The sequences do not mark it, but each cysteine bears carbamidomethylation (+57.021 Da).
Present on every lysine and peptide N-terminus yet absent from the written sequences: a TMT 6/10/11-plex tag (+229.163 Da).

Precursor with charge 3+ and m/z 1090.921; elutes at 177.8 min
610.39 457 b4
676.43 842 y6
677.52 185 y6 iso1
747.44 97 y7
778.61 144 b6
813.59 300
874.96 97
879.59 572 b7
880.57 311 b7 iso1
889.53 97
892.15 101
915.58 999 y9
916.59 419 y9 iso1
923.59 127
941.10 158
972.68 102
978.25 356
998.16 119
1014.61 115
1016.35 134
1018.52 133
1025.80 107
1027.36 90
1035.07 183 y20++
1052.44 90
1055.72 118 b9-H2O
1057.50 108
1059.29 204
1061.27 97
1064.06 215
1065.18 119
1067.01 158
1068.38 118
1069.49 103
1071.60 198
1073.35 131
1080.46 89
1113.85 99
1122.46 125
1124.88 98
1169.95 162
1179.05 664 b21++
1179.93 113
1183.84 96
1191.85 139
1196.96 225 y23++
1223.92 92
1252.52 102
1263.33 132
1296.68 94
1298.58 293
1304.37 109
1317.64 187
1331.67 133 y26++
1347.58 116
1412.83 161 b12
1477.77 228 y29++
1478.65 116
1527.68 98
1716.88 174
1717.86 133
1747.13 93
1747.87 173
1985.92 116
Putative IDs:
- SPPVPATPPEPLPTTTEDEGLPAAPPIPPR (highly likely)
Elemental formula: C146[13C]4H237N34[15N]O46
Theoretical neutral mass: 3269.7386 Da
Bond coverage: 9 of 29
Organism: Homo sapiens
Observed mass: 3269.741 Da
Order taken from the database: P2-V4, P5-A6, P8-E10, P11-L12, P13-L21, P22-A23, P25-R30

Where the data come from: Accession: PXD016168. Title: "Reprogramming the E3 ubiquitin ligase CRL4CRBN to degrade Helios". The sample is from Homo sapiens. The sample: run type: fraction series; strain: Jurkat; material: cells; health: T-cell acute lymphoblastic leukemia cell line; time: 4 hours; tmt channels: vehicle (DMSO) x3, ALV1 1 µM, ALV2 1 µM; fraction: 23. Protein cleavage by trypsin. Spectra were recorded on Orbitrap Fusion Lumos using CID fragmentation. MS2 resolution: low (0.5 m/z tolerance).